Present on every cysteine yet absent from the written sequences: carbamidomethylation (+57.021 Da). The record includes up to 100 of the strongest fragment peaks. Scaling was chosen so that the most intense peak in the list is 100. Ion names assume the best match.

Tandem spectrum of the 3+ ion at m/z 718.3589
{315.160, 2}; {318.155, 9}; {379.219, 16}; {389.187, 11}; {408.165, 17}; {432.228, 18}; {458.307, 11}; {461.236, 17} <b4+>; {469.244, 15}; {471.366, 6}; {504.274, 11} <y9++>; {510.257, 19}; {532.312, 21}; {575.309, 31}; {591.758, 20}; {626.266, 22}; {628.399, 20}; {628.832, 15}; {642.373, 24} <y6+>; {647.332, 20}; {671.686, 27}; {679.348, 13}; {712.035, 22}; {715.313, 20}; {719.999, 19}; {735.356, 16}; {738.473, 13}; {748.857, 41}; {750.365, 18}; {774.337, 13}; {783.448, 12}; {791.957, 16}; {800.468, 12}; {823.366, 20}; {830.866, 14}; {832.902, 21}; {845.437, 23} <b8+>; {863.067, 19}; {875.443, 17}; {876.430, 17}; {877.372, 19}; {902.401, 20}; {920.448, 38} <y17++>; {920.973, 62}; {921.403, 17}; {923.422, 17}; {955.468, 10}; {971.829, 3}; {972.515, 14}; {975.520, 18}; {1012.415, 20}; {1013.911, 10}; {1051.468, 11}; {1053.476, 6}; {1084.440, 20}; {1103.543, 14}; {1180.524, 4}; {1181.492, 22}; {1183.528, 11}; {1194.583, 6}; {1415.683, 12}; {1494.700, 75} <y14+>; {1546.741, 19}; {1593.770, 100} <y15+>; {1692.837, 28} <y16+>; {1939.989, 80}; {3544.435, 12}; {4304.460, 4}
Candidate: DVVFVVGEGEDHDIPIGIDK
Probability: 90%
Could also be: n/a
Matched intensity: 23%
Backbone bonds with an ion: 7 of 19
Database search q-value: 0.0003
From protein: Peptidyl-prolyl cis-trans isomerase FKBP5 (Fkbp5, Q64378)
Precursor neutral mass: 2152.055 Da

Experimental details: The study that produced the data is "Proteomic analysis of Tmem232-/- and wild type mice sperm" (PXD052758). Taxon: Mus musculus. Proteolysis was carried out with trypsin. Mass spectrometer used: timsTOF Pro. Charge deconvolution was applied to those fragments whose charge was readable.